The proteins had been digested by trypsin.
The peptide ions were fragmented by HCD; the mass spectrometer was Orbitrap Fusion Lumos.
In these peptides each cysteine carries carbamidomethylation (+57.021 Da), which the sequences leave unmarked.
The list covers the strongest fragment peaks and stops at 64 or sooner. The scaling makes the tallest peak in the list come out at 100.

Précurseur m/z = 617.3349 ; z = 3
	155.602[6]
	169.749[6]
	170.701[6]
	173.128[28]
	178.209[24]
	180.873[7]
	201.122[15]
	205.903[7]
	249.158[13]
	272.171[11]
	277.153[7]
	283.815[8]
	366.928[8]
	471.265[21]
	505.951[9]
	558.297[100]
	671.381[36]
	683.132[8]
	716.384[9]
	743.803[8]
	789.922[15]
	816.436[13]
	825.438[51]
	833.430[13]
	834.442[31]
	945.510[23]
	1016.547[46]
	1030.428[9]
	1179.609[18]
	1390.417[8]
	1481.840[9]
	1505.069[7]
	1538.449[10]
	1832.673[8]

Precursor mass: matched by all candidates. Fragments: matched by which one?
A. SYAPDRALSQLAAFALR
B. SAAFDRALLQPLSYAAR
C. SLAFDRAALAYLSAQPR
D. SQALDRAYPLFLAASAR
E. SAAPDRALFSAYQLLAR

Answer: C (SLAFDRAALAYLSAQPR). The counts of b and y ions that match are 0 for A, 1 for B, 11 for C, 1 for D and 0 for E.

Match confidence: 99%
Identified fragments: 272.171 is y2; 471.265 is y4; 558.297 is y5; 671.381 is y6; 834.442 is y7; 716.384 is y13(2+); 825.438 is y15(2+); 201.122 is b2; 945.510 is b9; 1016.547 is b10; 1179.609 is b11; 816.436 is y7-18; 173.128 is a2; 249.158 is internal YL-28; 277.153 is internal YL